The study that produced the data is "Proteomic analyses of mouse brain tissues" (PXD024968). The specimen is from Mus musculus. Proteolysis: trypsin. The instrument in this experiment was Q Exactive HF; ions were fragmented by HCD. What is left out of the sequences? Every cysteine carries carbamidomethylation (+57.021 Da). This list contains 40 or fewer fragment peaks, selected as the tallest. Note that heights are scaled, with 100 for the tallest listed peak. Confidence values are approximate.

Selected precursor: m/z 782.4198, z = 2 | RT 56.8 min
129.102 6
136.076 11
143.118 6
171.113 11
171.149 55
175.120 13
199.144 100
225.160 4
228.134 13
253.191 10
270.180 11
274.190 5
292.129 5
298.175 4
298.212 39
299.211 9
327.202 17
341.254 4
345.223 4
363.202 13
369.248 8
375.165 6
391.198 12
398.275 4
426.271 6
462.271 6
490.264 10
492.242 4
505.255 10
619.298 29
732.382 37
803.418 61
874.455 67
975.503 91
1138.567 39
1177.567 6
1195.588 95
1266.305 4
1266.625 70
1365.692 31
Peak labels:
imm. Y: 136.076
VA-CO internal: 143.118
VA internal: 171.113
a2: 171.149
y1: 175.120
b2: 199.144
LN internal: 228.134
VVA internal: 270.180
y2: 274.190
AGY internal: 292.129
b3: 298.212
VVAG internal: 327.202
a4: 341.254
y3: 345.223
b4: 369.248
VAGY internal: 391.198
a5: 398.275
b5: 426.271
y4: 505.255
y5: 619.298
y6: 732.382
y7: 803.418
y8: 874.455
y9: 975.503
y10: 1138.567
y11-H2O: 1177.567
y11: 1195.588
y12: 1266.625
y13: 1365.692
Rank 1: VVVAGYTAALNCAVR, probability 99%
Modifications: only the fixed ones; Source protein: Myosin-binding protein C, fast-type (Mybpc2, Q5XKE0); Location: 1053-1067; Precursor neutral mass: 1562.825 Da; Order not fixed by the main ion series: none